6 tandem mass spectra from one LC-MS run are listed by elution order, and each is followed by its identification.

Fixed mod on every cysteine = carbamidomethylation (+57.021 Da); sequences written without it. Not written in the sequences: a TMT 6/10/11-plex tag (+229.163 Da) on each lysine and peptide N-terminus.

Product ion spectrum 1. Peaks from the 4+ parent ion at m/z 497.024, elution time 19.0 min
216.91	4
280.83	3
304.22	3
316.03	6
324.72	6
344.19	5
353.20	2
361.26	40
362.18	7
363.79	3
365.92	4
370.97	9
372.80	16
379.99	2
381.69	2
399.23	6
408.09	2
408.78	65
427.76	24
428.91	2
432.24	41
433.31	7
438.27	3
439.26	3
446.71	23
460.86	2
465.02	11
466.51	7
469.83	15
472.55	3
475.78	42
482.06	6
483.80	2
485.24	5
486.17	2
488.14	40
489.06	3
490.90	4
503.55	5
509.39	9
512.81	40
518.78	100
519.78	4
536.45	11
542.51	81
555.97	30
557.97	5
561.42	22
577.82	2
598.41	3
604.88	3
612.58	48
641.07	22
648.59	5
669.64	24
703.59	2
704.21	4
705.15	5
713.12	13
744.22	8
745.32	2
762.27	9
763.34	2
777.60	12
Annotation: y2 at 304.22; y3 at 361.26; y3 iso1 at 362.18; b8(3+) at 370.97; y8-H2O(2+) at 372.80; y8(2+) at 381.69; b9(3+) at 408.78; b10(3+) at 427.76; y4 at 432.24; y4 iso1 at 433.31; y9(2+) at 438.27; b11(3+) at 446.71; b12(3+) at 475.78; b13(3+) at 518.78; b14(3+) at 542.51; b8(2+) at 555.97; y5 at 561.42; b9(2+) at 612.58; b10(2+) at 641.07; b11(2+) at 669.64; b12(2+) at 713.12; y8 at 762.27; y8 iso1 at 763.34; b13(2+) at 777.60
Putative peptide: ARRPESALLGGSEAGER (99%)

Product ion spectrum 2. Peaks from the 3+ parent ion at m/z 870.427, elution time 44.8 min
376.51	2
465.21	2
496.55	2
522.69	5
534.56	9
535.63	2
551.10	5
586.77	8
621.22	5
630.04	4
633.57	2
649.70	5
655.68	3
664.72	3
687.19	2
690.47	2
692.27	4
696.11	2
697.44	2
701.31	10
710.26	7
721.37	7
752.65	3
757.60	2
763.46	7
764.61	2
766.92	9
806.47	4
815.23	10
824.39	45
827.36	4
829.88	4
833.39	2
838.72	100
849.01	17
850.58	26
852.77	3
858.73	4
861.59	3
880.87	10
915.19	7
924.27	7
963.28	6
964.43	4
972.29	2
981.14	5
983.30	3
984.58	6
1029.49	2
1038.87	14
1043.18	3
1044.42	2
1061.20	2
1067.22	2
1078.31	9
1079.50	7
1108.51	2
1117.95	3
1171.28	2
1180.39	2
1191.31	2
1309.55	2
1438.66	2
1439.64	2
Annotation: y1 at 376.51; y3 at 534.56; y3 iso1 at 535.63; b9(2+) at 586.77; b10(2+) at 630.04; b3 at 633.57; b4 at 690.47; b11-H2O(2+) or b11-NH3(2+) at 701.31; y5 at 763.46; y5 iso1 at 764.61; b13-H2O(2+) at 815.23; y6 at 850.58; b14(2+) at 880.87; b15(2+) at 924.27; b16(2+) at 981.14; b17(2+) at 1038.87; b18(2+) at 1067.22; y8 at 1078.31; y8 iso1 at 1079.50; y11 at 1438.66; y11 iso1 at 1439.64
Putative peptide: QFQGHTDGASCIDISNDGTK (99%)

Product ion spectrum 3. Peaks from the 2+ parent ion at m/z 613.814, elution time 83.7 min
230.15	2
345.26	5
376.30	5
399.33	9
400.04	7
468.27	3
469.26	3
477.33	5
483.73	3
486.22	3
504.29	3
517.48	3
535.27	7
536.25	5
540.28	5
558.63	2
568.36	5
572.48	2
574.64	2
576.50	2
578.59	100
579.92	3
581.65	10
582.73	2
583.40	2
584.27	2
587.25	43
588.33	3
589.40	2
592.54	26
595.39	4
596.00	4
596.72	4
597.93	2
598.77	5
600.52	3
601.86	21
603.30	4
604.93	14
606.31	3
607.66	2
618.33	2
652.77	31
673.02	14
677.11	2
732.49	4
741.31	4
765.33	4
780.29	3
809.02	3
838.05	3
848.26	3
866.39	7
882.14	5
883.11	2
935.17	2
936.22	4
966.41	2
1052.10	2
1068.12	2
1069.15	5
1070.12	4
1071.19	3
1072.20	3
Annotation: b1 at 345.26; parent-H2O(2+) at 604.93; b3 at 618.33; b4 at 765.33; b5 at 866.39
Putative peptide: DLCFTWR (90%)

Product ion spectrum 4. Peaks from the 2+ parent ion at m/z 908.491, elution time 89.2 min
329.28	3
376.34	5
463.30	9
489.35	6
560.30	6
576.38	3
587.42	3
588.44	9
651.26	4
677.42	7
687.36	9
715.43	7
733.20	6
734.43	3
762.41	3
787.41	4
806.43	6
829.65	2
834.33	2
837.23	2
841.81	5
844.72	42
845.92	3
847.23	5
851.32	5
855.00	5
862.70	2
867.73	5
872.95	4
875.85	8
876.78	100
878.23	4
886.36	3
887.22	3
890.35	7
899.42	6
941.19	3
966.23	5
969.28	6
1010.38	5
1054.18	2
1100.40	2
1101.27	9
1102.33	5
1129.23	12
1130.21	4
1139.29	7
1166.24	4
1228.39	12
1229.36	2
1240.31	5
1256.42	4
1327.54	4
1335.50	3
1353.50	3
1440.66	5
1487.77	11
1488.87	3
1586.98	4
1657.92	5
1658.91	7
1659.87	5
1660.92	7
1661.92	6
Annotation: b1 at 329.28; y1 at 376.34; y2 at 463.30; b2 at 489.35; a3 at 560.30; y3 at 576.38; b3 at 588.44; y4 at 677.42; b4 at 687.36; y5 at 806.43; b5 at 847.23; parent-H2O(2+) at 899.42; b6 at 1010.38; y7 at 1129.23; y7 iso1 at 1130.21; y8 at 1228.39; y8 iso1 at 1229.36; y9 at 1327.54; b9-H2O at 1335.50; b9 at 1353.50; b10 at 1440.66; y10 at 1487.77; y10 iso1 at 1488.87
Putative peptide: VCVVCYETISK (99%)

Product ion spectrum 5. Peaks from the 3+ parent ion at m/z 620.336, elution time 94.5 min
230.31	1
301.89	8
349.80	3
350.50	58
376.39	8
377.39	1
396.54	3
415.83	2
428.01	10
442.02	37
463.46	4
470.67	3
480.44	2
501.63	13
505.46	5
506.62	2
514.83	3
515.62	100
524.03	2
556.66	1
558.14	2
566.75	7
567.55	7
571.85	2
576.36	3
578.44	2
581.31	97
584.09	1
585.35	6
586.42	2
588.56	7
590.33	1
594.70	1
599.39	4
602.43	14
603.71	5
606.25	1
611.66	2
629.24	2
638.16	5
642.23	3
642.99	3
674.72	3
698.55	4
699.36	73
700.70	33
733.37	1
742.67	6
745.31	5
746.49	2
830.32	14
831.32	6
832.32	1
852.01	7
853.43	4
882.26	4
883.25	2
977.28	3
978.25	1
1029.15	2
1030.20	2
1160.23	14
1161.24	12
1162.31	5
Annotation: y3(2+) at 301.89; y4(2+) at 350.50; y1 at 376.39; y1 iso1 at 377.39; b5(2+) at 442.02; y2 at 505.46; y2 iso1 at 506.62; b6(2+) at 515.62; b3 at 585.35; b3 iso1 at 586.42; y3 at 602.43; y4 at 699.36; b4 at 745.31; b4 iso1 at 746.49; y5 at 830.32; y5 iso1 at 831.32; b5 at 882.26; b5 iso1 at 883.25; y6 at 977.28; y6 iso1 at 978.25; b7 at 1160.23; b7 iso1 at 1161.24
Putative peptide: LLECHFMPPEK (99%)

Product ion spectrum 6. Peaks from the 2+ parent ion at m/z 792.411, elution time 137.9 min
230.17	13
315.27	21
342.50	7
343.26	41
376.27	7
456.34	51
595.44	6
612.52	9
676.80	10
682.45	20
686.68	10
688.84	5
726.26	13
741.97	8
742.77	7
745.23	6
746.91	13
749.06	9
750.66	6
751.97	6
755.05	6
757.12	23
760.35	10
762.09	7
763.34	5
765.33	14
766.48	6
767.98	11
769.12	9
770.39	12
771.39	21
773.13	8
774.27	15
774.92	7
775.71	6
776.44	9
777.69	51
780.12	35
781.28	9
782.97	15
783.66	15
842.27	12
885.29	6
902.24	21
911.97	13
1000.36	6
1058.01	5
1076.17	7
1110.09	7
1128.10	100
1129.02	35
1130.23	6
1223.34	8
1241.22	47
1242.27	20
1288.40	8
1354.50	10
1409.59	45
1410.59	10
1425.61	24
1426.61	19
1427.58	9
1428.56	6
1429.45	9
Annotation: a1 at 315.27; b1 at 343.26; b2 at 456.34; b4 at 682.45; parent-H2O(2+) at 783.66; b5 at 842.27; y7-NH3 at 885.29; y7 at 902.24; y9 at 1128.10; y9 iso1 at 1129.02; y10 at 1241.22; y10 iso1 at 1242.27; b10 at 1409.59; b10 iso1 at 1410.59
Putative peptide: ILPECFSFADR (99%)

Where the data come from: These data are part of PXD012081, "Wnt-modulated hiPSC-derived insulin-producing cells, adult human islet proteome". Species of origin: Homo sapiens. Conditions of this sample: run type: fraction series; material: hiPSC-derived pancreatic endocrine cells and adult pancreatic islets (mixed in TMT pool); extract: basic pH reversed-phase peptide fraction. Proteolysis was carried out with trypsin. Instrument = Orbitrap Fusion; fragmentation = CID. Fragment masses are of low resolution, good to about 0.5 m/z.